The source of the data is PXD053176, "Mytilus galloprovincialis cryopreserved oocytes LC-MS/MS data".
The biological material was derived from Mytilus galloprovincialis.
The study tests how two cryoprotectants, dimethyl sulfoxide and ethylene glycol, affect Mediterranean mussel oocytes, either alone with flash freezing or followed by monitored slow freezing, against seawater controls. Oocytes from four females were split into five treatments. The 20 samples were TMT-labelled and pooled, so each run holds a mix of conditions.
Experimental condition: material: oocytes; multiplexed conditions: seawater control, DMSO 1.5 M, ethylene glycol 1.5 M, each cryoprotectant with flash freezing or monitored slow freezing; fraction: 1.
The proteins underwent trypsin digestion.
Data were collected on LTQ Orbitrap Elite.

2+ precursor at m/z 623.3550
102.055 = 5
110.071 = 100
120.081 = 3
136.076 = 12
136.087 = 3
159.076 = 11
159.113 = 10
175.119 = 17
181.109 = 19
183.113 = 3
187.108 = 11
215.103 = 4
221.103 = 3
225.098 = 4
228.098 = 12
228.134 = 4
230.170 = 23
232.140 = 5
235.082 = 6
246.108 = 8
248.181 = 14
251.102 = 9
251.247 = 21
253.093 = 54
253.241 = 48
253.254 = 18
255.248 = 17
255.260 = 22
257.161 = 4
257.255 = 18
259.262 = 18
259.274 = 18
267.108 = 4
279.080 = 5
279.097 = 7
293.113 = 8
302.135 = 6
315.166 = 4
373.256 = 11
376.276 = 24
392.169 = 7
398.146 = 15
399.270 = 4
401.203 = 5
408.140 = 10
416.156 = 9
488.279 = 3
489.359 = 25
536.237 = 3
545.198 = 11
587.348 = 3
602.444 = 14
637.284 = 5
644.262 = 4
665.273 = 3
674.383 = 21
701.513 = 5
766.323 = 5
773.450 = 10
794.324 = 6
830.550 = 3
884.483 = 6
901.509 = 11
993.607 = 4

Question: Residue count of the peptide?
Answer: Number of residues: 8.

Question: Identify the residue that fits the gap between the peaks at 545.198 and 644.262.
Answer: The distance between the peaks is 99.064, which fits the residue mass of valine (V), 99.068.

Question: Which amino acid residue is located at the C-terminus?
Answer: Lysine [K].

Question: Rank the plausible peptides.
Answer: HDYEVIIK(tmt)
Chance of being right: 0.99

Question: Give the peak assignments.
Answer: {"y1": 376.276, "y2": 489.359, "y3": 602.444, "y4": 701.513, "y5": 830.550, "y6": 993.607, "b2": 253.093, "b3": 416.156, "b4": 545.198, "b5": 644.262, "b2-H2O": 235.082, "b3-H2O": 398.146, "a2": 225.098, "internal DYE": 408.140, "imm. E": 102.055, "imm. H": 110.071, "imm. Y": 136.076, "tag ion": 230.170}